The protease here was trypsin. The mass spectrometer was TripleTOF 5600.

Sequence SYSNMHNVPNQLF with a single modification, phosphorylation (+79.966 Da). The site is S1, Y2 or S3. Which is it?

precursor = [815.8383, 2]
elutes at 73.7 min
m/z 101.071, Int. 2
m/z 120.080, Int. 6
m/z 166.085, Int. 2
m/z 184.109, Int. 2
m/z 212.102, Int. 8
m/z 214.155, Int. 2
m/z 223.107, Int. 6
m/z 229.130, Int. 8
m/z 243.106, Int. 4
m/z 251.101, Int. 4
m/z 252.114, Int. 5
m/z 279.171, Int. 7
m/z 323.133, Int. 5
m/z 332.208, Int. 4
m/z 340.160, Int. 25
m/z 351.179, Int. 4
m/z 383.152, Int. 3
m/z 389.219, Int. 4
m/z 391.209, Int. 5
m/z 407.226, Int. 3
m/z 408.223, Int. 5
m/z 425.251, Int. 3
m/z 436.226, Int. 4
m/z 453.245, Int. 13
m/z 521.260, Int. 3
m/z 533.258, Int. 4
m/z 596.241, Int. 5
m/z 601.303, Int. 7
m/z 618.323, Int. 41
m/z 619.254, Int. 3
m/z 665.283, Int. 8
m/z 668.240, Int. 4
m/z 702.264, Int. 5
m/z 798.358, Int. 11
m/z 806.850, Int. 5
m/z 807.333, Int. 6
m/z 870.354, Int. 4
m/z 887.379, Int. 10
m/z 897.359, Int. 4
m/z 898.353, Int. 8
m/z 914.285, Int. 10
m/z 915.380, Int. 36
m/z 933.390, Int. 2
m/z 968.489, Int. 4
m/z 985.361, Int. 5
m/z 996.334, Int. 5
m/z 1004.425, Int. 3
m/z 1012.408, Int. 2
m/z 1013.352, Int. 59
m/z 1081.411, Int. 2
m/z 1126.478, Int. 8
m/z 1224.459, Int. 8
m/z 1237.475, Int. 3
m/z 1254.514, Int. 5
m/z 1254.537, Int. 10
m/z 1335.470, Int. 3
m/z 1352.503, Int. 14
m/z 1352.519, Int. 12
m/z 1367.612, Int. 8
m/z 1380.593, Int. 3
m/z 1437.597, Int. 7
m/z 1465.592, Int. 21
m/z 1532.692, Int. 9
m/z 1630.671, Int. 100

The site turns out to be S3: SYS[+79.9663]NMHNVPNQLF. The observation of b2 at 251.101 and y11 at 1380.593 is consistent with S3 and inconsistent with Y2. Evidence: b2 at 251.101 and y11 at 1380.593. Fits S3. Does not fit S1.

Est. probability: 95%
Fragment ions: parent (1630.671) | b8 (1013.352) | y5 (618.323) | b8-H3PO4 (915.380) | PNQ internal (340.160) | b12 (1465.592) | b11 (1352.503) | PNQL internal (453.245) | b7 (914.285) | b11-H3PO4 (1254.537) | b12-H3PO4 (1367.612) | b10-H3PO4 (1126.478) | PN internal (212.102) | b10 (1224.459) | y2 (279.171) | a12 (1437.597) | y5-NH3 (601.303) | a2 (223.107) | parent-NH3(2+) (807.333) | F immonium (120.080) | a8 (985.361) | parent-H2O(2+) (806.850) | b8-NH3 (996.334) | b6-H3PO4 (702.264) | b2 (251.101) | b11-NH3(2+) (668.240) | NQ internal (243.106) | HNV internal (351.179) | y3-H2O (389.219) | y8 (968.489) | y11 (1380.593) | y3 (407.226) | b11-NH3 (1335.470) | y1 (166.085) | Q immonium (101.071) | PN-CO internal (184.109)